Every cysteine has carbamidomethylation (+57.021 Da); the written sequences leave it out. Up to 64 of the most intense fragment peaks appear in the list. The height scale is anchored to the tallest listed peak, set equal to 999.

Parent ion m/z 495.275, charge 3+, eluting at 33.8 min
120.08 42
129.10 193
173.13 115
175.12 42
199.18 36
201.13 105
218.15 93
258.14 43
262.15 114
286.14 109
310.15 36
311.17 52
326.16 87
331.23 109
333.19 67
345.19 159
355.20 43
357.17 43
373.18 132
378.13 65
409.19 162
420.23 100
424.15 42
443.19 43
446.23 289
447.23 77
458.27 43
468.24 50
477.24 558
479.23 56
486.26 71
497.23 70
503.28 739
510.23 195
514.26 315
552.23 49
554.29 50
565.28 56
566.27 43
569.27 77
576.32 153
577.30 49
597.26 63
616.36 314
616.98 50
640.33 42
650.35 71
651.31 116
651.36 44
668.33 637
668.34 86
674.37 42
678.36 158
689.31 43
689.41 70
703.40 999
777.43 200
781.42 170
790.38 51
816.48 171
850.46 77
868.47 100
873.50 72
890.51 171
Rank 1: VKGDNPGISIGDIAK (0.99)
Modifications: none
Monoisotopic mass: 1482.8042 Da
Matched intensity: 54%
Cleavages seen: 8 of 14
Species: Cyprinus carpio
Observed mass: 1482.803 Da
Order not shown by the fragments: V1-N5, G11-D12, A14-K15
Assigned peaks:
  703.40 y7
  503.28 y5
  668.33 b7
  514.26 b5
  616.36 y6
  129.10 y1-H2O
  816.48 y8
  781.42 b8
  651.31 b7-NH3
  286.14 internal IGD
  331.23 y3
  201.13 y2-NH3
  868.47 b9
  218.15 y2
  326.16 b7-NH3²⁺
  850.46 b9-H2O
  873.50 y9
  486.26 y5-NH3
  497.23 b5-NH3
  577.30 b12²⁺
  258.14 internal GIS
  357.17 internal GDIA

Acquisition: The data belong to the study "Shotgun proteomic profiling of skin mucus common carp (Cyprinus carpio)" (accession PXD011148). Sample species: Cyprinus carpio. Sample conditions: material: skin mucus; treatment: non-exposed control; group: non-exposed control. Digestion: trypsin. The instrument was TripleTOF 5600.